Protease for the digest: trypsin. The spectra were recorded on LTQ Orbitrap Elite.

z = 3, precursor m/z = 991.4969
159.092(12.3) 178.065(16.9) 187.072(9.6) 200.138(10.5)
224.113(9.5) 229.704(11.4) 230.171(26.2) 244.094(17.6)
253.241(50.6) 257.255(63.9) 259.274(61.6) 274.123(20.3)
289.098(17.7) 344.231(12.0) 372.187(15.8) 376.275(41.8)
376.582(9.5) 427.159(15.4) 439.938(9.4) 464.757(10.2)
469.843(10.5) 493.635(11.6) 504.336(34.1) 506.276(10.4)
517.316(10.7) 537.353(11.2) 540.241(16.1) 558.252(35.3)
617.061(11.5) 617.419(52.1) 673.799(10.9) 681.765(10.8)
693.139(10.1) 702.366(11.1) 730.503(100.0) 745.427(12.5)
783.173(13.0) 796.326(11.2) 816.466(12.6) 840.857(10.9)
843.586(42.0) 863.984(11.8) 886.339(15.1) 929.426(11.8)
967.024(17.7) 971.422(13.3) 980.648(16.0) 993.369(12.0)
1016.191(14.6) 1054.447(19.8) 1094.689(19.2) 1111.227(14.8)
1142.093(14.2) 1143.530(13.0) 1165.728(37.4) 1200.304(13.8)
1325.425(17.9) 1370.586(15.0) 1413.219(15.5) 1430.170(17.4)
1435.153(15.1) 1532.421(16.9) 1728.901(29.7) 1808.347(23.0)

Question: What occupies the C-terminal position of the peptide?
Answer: Lysine (K)

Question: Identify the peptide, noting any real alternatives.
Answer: DAGSNLVIC(cam)QWGFDDEANHLLLQK(tmt) [99%]

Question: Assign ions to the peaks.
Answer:
immonium W: 159.092
b2: 187.072
intact tag: 230.171
b3: 244.094
internal GSNL: 372.187
y1: 376.275
b5-H2O: 427.159
y2: 504.336
b6-H2O: 540.241
b6: 558.252
y3: 617.419
y4: 730.503
y5: 843.586
y6: 980.648
y7: 1094.689
y8: 1165.728
y13: 1728.901

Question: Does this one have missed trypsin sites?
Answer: Zero missed sites.

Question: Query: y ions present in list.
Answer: y1, y2, y3, y4, y5, y6, y7, y8 and y13.

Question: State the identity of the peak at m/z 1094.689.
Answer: That peak, m/z 1094.689, is y7: the last 7 residues (NHLLLQK), charge 1+.